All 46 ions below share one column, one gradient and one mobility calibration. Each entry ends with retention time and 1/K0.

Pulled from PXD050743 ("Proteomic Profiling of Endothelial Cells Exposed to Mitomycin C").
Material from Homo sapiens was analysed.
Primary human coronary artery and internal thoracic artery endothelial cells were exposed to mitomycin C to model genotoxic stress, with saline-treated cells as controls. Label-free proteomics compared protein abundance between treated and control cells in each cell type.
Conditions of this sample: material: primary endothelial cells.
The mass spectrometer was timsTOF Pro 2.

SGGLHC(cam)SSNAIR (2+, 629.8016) RT 7.9 min; 1/K0 = 0.945
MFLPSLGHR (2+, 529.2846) RT 31.7 min; 1/K0 = 0.884
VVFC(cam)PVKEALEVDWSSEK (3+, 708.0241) RT 49.0 min; 1/K0 = 0.959
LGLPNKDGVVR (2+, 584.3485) RT 18.5 min; 1/K0 = 0.945
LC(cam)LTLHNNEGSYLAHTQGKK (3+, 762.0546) RT 21.5 min; 1/K0 = 1.029
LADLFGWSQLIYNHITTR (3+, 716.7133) RT 61.3 min; 1/K0 = 0.946
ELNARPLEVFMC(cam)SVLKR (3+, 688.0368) RT 56.9 min; 1/K0 = 0.943
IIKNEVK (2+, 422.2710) RT 6.5 min; 1/K0 = 0.808
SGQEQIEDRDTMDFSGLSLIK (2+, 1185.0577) RT 47.8 min; 1/K0 = 1.278
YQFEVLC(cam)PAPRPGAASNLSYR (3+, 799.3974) RT 38.8 min; 1/K0 = 0.946
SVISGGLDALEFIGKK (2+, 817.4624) RT 52.1 min; 1/K0 = 1.142
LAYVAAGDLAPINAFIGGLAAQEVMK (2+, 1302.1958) RT 63.0 min; 1/K0 = 1.386
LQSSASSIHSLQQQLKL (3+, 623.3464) RT 37.8 min; 1/K0 = 0.841
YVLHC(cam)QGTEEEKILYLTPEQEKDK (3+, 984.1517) RT 29.3 min; 1/K0 = 1.153
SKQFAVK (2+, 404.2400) RT 7.4 min; 1/K0 = 0.770
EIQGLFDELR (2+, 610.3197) RT 45.9 min; 1/K0 = 0.932
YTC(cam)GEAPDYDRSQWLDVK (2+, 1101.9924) RT 30.3 min; 1/K0 = 1.214
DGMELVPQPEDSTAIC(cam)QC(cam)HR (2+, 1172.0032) RT 32.0 min; 1/K0 = 1.243
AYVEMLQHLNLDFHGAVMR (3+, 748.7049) RT 52.5 min; 1/K0 = 0.978
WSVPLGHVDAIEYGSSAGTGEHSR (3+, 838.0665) RT 37.8 min; 1/K0 = 1.073
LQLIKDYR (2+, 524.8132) RT 20.3 min; 1/K0 = 0.922
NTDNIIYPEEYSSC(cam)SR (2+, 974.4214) RT 26.3 min; 1/K0 = 1.140
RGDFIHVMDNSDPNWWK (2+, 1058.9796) RT 43.0 min; 1/K0 = 1.177
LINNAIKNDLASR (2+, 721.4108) RT 20.3 min; 1/K0 = 1.058
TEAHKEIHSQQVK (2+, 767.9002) RT 5.4 min; 1/K0 = 1.035
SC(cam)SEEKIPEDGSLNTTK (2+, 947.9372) RT 13.8 min; 1/K0 = 1.137
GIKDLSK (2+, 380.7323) RT 7.9 min; 1/K0 = 0.737
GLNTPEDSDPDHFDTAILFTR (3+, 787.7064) RT 47.8 min; 1/K0 = 0.922
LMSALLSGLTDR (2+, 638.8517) RT 49.2 min; 1/K0 = 0.969
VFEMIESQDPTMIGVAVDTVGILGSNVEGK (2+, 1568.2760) RT 62.6 min; 1/K0 = 1.485
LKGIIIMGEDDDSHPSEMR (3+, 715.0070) RT 29.1 min; 1/K0 = 0.964
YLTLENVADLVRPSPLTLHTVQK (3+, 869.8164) RT 55.8 min; 1/K0 = 1.026
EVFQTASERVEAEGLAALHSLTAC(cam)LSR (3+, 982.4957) RT 61.1 min; 1/K0 = 1.203
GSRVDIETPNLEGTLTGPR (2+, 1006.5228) RT 35.9 min; 1/K0 = 1.171
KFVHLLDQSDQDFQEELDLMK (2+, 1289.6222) RT 50.6 min; 1/K0 = 1.355
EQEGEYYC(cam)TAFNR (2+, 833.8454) RT 21.7 min; 1/K0 = 1.049
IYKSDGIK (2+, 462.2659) RT 7.5 min; 1/K0 = 0.853
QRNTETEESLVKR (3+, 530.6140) RT 8.5 min; 1/K0 = 0.839
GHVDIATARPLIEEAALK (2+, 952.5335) RT 34.9 min; 1/K0 = 1.243
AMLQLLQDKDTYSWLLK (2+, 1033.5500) RT 57.6 min; 1/K0 = 1.290
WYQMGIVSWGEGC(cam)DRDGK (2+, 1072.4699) RT 43.2 min; 1/K0 = 1.254
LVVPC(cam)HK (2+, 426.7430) RT 9.9 min; 1/K0 = 0.784
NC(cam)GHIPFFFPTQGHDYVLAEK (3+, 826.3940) RT 47.9 min; 1/K0 = 1.006
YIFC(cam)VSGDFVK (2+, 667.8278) RT 45.8 min; 1/K0 = 0.988
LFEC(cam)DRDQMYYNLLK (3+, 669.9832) RT 43.2 min; 1/K0 = 0.861
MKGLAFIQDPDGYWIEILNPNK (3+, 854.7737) RT 60.9 min; 1/K0 = 1.023